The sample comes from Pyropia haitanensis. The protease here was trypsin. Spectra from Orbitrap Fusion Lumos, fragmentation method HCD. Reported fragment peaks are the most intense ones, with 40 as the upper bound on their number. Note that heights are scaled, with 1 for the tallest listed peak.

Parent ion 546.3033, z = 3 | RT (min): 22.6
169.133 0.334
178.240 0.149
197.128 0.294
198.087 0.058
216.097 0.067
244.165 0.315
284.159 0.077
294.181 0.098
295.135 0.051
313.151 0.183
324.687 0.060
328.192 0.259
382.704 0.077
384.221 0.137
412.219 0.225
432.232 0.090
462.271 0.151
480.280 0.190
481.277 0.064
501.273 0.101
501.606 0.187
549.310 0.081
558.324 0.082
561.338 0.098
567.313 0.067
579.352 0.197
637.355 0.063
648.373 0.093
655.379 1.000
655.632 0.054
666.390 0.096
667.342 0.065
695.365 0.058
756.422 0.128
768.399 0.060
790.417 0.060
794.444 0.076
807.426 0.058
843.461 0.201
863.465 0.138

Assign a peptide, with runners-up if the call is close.
VPPVSVSQSTPTNVPK (confidence 98%)

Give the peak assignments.
169.133  a2
197.128  b2
198.087  int(SQ-H2O)
216.097  int(SQ)
244.165  y2
284.159  int(PVS)
294.181  b3
313.151  int(PTN)
328.192  y6^2
412.219  int(PTNV)
462.271  b5-H2O
480.280  b5
558.324  y5
561.338  b6-H2O
567.313  int(PPVSVS)
579.352  b6
637.355  y6-H2O
648.373  b7-H2O
655.379  y6
666.390  b7
756.422  y7
794.444  b8
843.461  y8
863.465  b9-H2O

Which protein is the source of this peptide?
Uncharacterized protein (I4F81_000078, A0ACC3BHV4, Pyropia yezoensis), residues 86 to 101.

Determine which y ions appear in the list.
y2, y5, y6, y7 and y8.